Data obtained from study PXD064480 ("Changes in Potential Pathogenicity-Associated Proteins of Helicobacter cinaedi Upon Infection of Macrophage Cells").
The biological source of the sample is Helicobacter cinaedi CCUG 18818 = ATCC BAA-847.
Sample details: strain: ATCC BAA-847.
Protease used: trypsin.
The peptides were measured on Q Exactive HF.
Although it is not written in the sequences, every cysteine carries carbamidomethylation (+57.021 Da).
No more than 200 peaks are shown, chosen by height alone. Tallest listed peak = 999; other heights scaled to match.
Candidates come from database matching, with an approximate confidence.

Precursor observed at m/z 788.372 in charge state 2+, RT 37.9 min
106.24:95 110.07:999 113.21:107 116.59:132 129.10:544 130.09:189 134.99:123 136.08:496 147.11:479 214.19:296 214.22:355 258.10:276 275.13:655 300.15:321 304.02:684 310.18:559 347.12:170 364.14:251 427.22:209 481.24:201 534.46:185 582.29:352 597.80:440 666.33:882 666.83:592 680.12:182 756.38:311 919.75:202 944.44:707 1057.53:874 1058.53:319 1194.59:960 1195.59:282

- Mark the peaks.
  110.07	immonium H
129.10	y1-H2O
130.09	y1-NH3
136.08	immonium Y
147.11	y1
275.13	int HH
310.18	y2
364.14	b3-H2O
481.24	y4
582.29	y5
597.80	y10²⁺
666.33	y11²⁺
666.83	y11²⁺ 13C
944.44	y8
1057.53	y9
1058.53	y9 13C
1194.59	y10
1195.59	y10 13C

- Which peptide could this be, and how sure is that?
  M(ox)PHHINTFTGNYK
P(correct): 0.99